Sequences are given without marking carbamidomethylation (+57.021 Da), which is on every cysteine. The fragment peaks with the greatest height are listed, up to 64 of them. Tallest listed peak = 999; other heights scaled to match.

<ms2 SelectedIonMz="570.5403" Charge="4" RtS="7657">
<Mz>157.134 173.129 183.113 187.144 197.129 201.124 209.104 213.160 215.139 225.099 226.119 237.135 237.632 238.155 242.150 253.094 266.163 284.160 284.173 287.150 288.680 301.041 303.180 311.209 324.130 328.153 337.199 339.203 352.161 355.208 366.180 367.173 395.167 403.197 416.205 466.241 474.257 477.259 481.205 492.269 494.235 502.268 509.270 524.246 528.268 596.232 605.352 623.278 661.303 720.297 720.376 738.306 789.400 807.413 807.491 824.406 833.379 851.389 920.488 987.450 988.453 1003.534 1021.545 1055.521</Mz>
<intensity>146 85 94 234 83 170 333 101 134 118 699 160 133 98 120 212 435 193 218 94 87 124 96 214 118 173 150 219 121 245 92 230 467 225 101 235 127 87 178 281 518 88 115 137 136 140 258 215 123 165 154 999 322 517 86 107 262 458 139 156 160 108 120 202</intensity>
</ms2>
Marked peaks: none made
Potential peptides: unidentified
Precursor neutral mass: 2278.132 Da

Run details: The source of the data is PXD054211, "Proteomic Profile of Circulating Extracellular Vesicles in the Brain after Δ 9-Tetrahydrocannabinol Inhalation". The sample was taken from Rattus norvegicus. Sample details: strain: Wistar; material: cerebrospinal fluid extracellular vesicles; extract: size-exclusion EV isolation, RIPA lysis, tryptic digest. The peptides result from digestion with trypsin. Instrument of acquisition: Q Exactive HF-X.